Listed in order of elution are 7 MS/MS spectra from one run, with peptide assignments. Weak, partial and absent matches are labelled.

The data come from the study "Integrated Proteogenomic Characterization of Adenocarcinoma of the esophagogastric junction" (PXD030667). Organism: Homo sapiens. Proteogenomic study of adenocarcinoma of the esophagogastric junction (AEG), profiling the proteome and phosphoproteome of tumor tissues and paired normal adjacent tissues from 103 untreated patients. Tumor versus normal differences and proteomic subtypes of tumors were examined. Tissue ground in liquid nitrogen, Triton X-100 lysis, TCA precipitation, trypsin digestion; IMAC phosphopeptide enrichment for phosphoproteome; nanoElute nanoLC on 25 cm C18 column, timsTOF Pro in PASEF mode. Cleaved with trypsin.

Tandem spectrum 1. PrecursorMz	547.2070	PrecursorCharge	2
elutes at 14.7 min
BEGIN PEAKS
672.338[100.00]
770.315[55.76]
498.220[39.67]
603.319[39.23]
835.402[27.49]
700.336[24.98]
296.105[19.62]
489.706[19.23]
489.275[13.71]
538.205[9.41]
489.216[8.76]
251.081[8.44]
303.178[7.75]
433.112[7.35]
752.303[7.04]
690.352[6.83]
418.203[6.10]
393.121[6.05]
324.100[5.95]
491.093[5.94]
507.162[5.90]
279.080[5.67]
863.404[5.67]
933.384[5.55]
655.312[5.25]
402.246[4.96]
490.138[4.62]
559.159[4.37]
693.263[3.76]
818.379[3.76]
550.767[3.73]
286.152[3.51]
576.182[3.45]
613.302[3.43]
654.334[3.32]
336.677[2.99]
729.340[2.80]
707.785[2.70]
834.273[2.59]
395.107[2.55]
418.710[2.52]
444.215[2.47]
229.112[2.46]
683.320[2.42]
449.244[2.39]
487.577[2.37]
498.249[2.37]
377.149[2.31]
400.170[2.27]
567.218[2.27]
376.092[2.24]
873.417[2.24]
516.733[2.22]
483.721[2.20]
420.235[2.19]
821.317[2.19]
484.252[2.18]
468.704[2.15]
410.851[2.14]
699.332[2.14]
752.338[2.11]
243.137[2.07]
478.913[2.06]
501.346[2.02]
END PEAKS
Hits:
1) C(cam)YS(ph)GGSVQR - 0.99
Mass error: -6.0 ppm | Species: Homo sapiens | Stretches of unproven order: Q8-R9
Peak labels: 672.338: y7-H3PO4 | 770.315: y7 | 498.220: prec-H3PO4^2+ | 603.319: y6 | 835.402: y8-H3PO4 | 296.105: a2 | 489.275: y4 | 538.205: prec-H2O^2+ | 303.178: y2 | 752.303: y7-H2O | 418.203: y8-H3PO4^2+ | 393.121: b3-H3PO4 | 324.100: b2 | 491.093: b3 | 507.162: b5-H3PO4 | 933.384: y8 | 402.246: y3 | 693.263: b7-H3PO4 | 286.152: y2-NH3 | 336.677: y7-H3PO4^2+ | 377.149: y7-NH3^2+ | 821.317: b8-H3PO4

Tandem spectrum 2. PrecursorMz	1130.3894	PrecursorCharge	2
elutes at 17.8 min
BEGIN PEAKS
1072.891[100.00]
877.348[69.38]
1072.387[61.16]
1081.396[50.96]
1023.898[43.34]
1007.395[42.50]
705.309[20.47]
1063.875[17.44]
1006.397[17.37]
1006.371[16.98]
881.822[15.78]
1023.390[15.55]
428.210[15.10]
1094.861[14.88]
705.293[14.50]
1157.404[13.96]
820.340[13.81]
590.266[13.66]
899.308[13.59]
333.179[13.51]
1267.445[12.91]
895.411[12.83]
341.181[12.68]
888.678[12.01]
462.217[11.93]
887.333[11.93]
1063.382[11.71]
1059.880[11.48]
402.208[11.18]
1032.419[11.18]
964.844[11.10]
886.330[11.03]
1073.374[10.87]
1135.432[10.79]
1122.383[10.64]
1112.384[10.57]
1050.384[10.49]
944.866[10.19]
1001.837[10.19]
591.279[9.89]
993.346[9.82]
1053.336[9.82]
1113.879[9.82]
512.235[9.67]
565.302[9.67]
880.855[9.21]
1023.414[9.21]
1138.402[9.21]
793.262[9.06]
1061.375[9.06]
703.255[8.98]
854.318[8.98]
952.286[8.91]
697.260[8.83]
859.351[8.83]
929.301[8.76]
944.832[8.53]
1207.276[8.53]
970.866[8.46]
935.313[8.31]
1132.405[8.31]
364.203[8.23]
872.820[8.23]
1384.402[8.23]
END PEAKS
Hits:
1) TGVTSTS(ph)DS(ph)EEEGDDQEGEK - 0.15
2) TGVTS(ph)TSDS(ph)EEEGDDQEGEK - 0.15
3) TGVT(ph)STSDS(ph)EEEGDDQEGEK - 0.15
4) TGVTS(ph)TS(ph)DSEEEGDDQEGEK - 0.10
5) another sequence or form - 0.45
The site of the modification is ambiguous.
Peak labels for the first candidate: 877.348: y8 | 1081.396: prec-H3PO4^2+ | 705.309: y6 | 1006.397: y9 | 428.210: b5-H2O | 820.340: y7 | 590.266: y5 | 333.179: y3 | 341.181: b4-H2O | 462.217: y4 | 1135.432: y10 | 1001.837: y17^2+ | 859.351: y8-H2O

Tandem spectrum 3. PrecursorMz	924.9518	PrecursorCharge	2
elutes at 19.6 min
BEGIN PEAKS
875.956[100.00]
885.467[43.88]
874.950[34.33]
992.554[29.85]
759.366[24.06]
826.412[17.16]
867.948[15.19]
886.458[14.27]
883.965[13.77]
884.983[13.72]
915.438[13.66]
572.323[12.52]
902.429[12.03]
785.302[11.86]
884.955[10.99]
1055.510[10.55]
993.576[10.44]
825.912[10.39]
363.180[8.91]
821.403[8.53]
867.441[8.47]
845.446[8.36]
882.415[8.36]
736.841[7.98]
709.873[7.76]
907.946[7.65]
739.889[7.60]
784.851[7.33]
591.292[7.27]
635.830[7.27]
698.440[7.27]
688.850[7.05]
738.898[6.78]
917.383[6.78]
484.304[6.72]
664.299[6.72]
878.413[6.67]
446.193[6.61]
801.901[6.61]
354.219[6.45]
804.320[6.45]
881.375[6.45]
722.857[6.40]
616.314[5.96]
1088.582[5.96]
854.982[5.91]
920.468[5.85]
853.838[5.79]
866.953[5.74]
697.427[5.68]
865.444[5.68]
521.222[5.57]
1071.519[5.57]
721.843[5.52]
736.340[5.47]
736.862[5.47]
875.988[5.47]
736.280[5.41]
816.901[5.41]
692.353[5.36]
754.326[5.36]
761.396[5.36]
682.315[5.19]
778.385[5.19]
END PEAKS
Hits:
1) KLEGIRPES(ph)PAQGSGSR - 0.60
2) another sequence or form - 0.40
Peak labels: 875.956: prec-H3PO4^2+ | 992.554: b9-H3PO4 | 759.366: y8 | 591.292: y6 | 446.193: y5-NH3 | 697.427: b6

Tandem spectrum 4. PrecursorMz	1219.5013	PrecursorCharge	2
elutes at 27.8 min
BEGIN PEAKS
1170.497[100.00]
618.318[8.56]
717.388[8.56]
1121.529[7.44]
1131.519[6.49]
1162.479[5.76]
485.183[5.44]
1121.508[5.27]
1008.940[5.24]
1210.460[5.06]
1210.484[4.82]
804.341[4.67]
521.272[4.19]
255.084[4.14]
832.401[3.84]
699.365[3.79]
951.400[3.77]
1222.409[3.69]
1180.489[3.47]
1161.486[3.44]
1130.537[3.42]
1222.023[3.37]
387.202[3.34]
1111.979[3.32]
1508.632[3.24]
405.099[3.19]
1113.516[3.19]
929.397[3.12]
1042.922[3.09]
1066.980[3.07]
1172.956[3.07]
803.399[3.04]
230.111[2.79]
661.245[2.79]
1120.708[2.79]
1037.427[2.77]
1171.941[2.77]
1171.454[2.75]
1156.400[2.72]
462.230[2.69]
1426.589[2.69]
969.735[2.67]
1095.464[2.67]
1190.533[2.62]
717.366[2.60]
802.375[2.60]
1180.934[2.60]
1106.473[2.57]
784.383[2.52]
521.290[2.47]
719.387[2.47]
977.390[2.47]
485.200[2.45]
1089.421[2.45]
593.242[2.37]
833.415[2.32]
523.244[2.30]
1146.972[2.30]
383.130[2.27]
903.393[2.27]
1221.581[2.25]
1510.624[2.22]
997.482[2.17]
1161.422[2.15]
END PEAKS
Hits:
1) KVLS(ph)DS(ph)EDEEKDADVPGTSTR - 0.90
Mass error: -2.2 ppm | Species: Homo sapiens | Stretches of unproven order: K1-A13, G17-R21
Peak labels: 1170.497: prec-H3PO4^2+ | 618.318: y6 | 717.388: y7 | 1210.484: prec-H2O^2+ | 521.272: y5 | 832.401: y8 | 699.365: y7-H2O | 1508.632: b13-H3PO4 | 1106.473: y20-H3PO4^2+

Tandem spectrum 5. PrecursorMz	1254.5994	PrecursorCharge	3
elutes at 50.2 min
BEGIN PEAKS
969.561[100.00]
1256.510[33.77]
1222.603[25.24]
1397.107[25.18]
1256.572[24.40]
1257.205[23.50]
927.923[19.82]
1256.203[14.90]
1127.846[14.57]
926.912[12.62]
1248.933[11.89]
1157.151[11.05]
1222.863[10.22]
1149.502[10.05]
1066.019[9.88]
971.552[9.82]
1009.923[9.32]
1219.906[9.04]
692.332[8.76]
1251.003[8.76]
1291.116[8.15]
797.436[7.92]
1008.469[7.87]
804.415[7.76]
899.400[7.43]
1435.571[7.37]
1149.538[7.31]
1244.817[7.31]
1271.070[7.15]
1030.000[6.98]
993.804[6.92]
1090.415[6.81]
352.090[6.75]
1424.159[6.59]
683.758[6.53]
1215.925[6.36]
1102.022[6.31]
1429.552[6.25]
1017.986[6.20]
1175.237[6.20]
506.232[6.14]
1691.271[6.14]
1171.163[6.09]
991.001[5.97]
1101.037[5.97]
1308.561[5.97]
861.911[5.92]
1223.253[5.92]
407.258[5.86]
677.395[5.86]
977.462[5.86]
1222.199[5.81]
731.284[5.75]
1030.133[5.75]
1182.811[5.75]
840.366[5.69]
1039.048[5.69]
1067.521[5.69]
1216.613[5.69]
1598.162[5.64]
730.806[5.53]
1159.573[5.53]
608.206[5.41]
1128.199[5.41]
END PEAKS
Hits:
1) (pyro)-QAAKPPDLNPETEESIPSRSS(ph)PEGPDPPVLTEVSK - 0.40
2) (pyro)-QAAKPPDLNPETEESIPS(ph)RSSPEGPDPPVLTEVSK - 0.05
3) (pyro)-QAAKPPDLNPETEESIPSRS(ph)SPEGPDPPVLTEVSK - 0.05
4) another sequence or form - 0.50
The site of the modification is ambiguous.
Peak labels for the first candidate: 969.561: y9 | 1397.107: b26^2+ | 1248.933: prec-NH3^3+ | 1149.502: b21^2+ | 1066.019: b20^2+ | 804.415: b8 | 1030.000: y19^2+ | 352.090: int SS(ph)P

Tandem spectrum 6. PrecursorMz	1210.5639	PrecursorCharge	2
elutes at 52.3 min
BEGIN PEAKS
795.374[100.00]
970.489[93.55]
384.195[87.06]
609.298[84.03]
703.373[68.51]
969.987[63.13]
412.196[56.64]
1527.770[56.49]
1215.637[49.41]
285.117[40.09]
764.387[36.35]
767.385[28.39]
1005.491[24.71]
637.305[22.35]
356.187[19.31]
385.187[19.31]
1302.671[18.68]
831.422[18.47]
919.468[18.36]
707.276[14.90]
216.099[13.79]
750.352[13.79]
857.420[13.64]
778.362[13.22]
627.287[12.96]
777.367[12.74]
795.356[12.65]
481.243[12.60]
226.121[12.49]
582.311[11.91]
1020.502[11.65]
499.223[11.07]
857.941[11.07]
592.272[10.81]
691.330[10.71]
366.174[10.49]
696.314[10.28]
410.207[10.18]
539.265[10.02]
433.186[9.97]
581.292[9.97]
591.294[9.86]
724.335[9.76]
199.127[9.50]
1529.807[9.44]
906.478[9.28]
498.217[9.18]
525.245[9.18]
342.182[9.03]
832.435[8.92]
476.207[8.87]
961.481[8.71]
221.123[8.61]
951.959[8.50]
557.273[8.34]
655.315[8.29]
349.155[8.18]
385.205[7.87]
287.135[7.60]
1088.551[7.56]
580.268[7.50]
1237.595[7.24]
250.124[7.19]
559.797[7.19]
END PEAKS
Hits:
1) SQS(ph)VPGAWPGASPLSSQPLSGSSR - 0.70
2) S(ph)QSVPGAWPGASPLSSQPLSGSSR - 0.20
The site of the modification is ambiguous.
Species: Homo sapiens
Peak labels for the first candidate: 795.374: b8-H3PO4 | 970.489: y20^2+ 13C | 384.195: b4-H3PO4 | 609.298: b7-H3PO4 | 703.373: y7 | 969.987: y20^2+ | 412.196: int PGAW | 1527.770: y16 | 1215.637: y12 | 285.117: b3-H3PO4 | 764.387: y16^2+ | 1005.491: y10 | 1302.671: y13 | 831.422: y8 | 707.276: b7 | 216.099: b2 | 857.420: y17^2+ | 481.243: b5-H3PO4 | 1020.502: b11-H3PO4 | 476.207: y5-NH3 | 961.481: y20-NH3^2+ | 385.205: int SPLS

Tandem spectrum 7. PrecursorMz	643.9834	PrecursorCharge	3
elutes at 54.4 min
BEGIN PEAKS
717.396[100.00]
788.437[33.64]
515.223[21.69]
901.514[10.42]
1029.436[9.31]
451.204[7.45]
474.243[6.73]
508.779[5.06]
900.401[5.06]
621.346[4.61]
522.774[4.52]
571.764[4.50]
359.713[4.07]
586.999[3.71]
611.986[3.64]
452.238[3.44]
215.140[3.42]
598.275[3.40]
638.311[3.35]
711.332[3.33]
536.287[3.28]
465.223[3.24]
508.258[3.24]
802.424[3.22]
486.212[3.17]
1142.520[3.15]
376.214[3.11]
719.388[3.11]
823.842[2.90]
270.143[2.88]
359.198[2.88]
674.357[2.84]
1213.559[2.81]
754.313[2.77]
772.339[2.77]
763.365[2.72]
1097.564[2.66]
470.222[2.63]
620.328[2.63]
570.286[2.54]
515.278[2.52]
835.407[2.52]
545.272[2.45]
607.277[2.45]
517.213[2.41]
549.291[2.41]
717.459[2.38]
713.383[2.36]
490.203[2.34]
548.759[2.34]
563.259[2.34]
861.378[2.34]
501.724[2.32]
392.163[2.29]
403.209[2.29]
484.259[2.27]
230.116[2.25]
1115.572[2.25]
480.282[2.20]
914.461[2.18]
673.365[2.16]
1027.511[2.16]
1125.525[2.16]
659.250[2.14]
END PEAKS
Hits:
1) VS(ph)PHASLQELAPIIC(cam)SK - 0.98
Mass error: -7.6 ppm | Species: Homo sapiens | Stretches of unproven order: V1-S6, P12-K17
Peak labels: 717.396: y6 | 788.437: y7 | 515.223: b9^2+ | 901.514: y8 | 1029.436: b9 | 474.243: b5-H3PO4 | 900.401: b8 | 522.774: b10-H3PO4^2+ | 571.764: b10^2+ | 598.275: b11-H2O^2+ | 638.311: prec-NH3^3+ | 802.424: b8-H3PO4 | 1142.520: b10 | 359.198: y6^2+ | 674.357: b7-H3PO4 | 1213.559: b11 | 772.339: b7 | 607.277: b11^2+ | 403.209: b4-H3PO4 | 484.259: int PIIC(cam) | 1115.572: b11-H3PO4 | 659.250: b6